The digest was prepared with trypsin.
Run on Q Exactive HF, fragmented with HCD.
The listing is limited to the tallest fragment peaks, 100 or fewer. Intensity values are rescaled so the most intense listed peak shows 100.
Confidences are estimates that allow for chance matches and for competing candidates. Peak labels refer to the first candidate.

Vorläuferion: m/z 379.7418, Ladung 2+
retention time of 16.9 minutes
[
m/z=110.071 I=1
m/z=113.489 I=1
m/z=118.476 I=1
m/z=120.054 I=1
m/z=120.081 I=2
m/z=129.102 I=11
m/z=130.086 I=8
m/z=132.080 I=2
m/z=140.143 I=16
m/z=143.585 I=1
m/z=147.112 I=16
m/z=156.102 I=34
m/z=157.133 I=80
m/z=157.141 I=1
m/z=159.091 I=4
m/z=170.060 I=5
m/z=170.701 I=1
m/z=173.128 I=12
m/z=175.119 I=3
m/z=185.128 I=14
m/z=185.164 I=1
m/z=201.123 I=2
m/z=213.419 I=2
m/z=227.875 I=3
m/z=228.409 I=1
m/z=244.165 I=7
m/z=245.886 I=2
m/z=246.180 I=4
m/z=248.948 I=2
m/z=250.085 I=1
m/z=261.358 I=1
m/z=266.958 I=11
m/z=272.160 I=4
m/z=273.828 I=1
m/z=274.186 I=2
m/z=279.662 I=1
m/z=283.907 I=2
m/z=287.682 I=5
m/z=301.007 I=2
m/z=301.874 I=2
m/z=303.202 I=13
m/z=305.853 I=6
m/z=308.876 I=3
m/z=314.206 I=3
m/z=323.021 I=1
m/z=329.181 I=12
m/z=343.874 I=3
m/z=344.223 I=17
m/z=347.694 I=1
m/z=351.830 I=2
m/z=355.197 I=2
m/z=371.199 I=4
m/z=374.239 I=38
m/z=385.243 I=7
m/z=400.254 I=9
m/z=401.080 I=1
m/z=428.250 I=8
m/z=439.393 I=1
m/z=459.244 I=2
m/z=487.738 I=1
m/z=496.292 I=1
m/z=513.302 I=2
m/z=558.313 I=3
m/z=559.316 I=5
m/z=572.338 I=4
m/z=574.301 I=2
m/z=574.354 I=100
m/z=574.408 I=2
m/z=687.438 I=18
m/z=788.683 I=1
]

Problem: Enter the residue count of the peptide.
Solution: Residue count: 7.

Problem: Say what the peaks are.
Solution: 147.112 is y1 | 246.180 is y2 | 303.202 is y3 | 374.239 is y4 | 574.354 is y5 | 287.682 is y5 2+ | 687.438 is y6 | 344.223 is y6 2+ | 185.128 is b2 | 385.243 is b3 | 513.302 is b5 | 129.102 is y1-H2O | 130.086 is y1-NH3 | 157.133 is a2 | 244.165 is int K(lac)A-CO | 272.160 is int K(lac)A | 314.206 is int LK(lac) | 329.181 is int K(lac)AG | 428.250 is int K(lac)AGV

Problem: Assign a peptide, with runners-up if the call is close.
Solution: ALK(lac)AGVK
Conf.: 0.90

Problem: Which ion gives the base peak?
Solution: The ion observed at m/z 574.354 is y5. It represents the last 5 residues (KAGVK), charge 1+.